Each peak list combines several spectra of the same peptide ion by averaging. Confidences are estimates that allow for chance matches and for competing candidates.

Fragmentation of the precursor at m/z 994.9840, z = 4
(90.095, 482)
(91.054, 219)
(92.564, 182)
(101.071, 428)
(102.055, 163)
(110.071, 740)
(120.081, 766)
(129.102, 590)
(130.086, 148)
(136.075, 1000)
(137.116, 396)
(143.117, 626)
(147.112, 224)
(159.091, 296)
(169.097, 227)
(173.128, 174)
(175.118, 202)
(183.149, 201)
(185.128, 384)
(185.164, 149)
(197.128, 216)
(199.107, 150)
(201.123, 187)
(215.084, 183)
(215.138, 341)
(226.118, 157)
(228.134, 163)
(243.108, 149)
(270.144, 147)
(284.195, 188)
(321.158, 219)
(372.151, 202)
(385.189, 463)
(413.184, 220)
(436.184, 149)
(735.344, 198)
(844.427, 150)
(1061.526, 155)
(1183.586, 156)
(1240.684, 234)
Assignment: C(pyrocam)VGIQN(deam)EQLVHHDIIDAIENMKRPFKGDWLDCAK [50%]; alternatively C(pyrocam)VGIQNEQLVHHDIIDAIEN(deam)MKRPFKGDWLDCAK [5%]
Same sequence; the site is what is uncertain.
Assignments (top candidate):
(90.095, 482) = none
(91.054, 219) = none
(92.564, 182) = none
(101.071, 428) = immonium Q
(102.055, 163) = immonium E
(110.071, 740) = immonium H
(120.081, 766) = immonium F
(129.102, 590) = y1-H2O
(130.086, 148) = y1-NH3
(136.075, 1000) = none
(137.116, 396) = none
(143.117, 626) = none
(147.112, 224) = y1
(159.091, 296) = immonium W
(169.097, 227) = none
(173.128, 174) = none
(175.118, 202) = none
(183.149, 201) = none
(185.128, 384) = none
(185.164, 149) = none
(197.128, 216) = none
(199.107, 150) = none
(201.123, 187) = y2-NH3
(215.084, 183) = a2
(215.138, 341) = none
(226.118, 157) = none
(228.134, 163) = none
(243.108, 149) = none
(270.144, 147) = none
(284.195, 188) = none
(321.158, 219) = y3
(372.151, 202) = none
(385.189, 463) = a4
(413.184, 220) = b4
(436.184, 149) = y4
(735.344, 198) = y6
(844.427, 150) = none
(1061.526, 155) = y18 2+
(1183.586, 156) = none
(1240.684, 234) = none

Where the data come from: Taxon: Escherichia coli. Fragmentation by HCD.